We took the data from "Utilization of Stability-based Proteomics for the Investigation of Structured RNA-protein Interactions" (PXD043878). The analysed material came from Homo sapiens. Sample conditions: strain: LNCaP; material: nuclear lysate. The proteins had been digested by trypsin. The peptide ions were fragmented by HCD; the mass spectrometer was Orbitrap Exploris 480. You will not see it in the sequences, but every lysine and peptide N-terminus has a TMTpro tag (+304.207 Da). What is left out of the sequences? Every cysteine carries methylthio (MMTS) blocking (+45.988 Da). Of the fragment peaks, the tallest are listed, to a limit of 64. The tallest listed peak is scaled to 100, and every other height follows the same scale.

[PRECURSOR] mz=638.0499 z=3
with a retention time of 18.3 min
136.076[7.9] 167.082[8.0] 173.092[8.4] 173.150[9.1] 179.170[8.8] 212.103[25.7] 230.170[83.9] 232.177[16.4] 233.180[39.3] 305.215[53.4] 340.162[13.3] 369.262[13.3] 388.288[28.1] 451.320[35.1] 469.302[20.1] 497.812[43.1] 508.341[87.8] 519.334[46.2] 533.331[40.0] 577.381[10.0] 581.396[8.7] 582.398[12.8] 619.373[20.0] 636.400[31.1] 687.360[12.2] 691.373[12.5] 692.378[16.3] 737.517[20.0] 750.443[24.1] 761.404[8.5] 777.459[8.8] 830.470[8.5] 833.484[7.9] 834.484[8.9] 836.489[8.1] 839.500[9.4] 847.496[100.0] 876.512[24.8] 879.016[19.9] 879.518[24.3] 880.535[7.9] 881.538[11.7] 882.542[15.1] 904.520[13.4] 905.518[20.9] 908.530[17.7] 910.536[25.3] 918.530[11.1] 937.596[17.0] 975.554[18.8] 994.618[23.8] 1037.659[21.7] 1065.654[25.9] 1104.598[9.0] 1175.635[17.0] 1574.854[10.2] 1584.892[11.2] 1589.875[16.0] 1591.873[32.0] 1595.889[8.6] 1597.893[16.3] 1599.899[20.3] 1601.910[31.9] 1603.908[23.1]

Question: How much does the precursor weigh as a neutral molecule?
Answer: Result 1911.128 Da; calc: (m/z − 1.00728) × 3.

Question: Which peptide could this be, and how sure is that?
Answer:
1. KAERSHSGK (near certain)

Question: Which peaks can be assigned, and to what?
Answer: 508.341 = y2; 305.215 = cleaved tag; 451.320 = y1; 469.302 = b3++; 737.517 = b1; 937.596 = b3; 1175.635 = y8; 369.262 = b1++; 1104.598 = y7

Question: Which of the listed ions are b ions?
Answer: b1 and b3.